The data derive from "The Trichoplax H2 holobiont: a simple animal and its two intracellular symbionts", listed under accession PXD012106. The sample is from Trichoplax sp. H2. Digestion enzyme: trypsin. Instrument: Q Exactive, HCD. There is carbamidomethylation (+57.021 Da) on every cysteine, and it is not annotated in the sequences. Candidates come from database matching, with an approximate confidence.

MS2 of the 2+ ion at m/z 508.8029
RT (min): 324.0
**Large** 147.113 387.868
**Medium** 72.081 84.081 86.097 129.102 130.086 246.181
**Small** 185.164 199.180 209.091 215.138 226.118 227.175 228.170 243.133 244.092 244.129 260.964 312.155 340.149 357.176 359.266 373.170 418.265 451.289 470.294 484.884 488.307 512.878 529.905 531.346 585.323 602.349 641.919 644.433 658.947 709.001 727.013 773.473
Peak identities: 147.113 -> y1 +K, 246.181 -> y2 +V, 418.265 -> y4 +AT, 531.346 -> y5 +I, 644.433 -> y6 +L, 773.473 -> y7 +E, 451.289 -> y8^2+ +K, 244.129 -> b2 +DK, 373.170 -> b3 +E, 129.102 -> y1-H2O, 130.086 -> y1-NH3, 228.170 -> y2-H2O, 226.118 -> b2-H2O, 72.081 -> Imm-V, 84.081 -> Imm-K-NH3, 86.097 -> Imm-L/I
Peptide call: DKELIATVK
Match confidence: 0.99
Mods: none | Monoisotopic mass: 1015.5914 Da | Mass error: -0.1 ppm | Matched intensity: 53% | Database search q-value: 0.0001 | Measured neutral mass: 1015.591 Da